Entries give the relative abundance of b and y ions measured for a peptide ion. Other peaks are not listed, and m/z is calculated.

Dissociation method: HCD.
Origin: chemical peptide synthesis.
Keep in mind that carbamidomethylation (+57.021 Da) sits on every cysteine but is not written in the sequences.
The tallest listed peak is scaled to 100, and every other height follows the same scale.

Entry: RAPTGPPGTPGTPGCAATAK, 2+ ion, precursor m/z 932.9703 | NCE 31
147.1128	25	y1+
218.1499	34	y2+
228.1455	8	b2+
319.1976	44	y3+
390.2347	29	y4+
426.2459	9	b4+
461.2718	11	y5+
483.2674	19	b5+
738.3566	12	b16++
773.8752	15	b17++
775.3767	64	y8+
824.3990	11	b18++
835.4421	77	b9+
876.4244	8	y9+
1030.4987	30	y11+
1090.5640	100	b12+
1244.6382	8	b14+
1285.6205	6	y14+
1382.6732	8	y15+
1404.6688	6	b15+
1475.7059	9	b16+
1546.7430	17	b17+
1647.7908	16	b18+

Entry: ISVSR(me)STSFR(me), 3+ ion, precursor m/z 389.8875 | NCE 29
189.1346	6	y1+
201.1234	3	b2+
423.2350	1	y3+
434.7354	9	y7++
484.2696	29	y8++
524.2827	1	y4+
527.7856	100	y9++
611.3148	6	y5+

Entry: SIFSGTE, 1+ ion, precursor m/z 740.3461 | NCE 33
148.0604	40	y1+
201.1234	100	b2+
249.1081	47	y2+
306.1296	24	y3+
348.1918	36	b3+
435.2238	7	b4+
540.2300	31	y5+
593.2930	7	b6+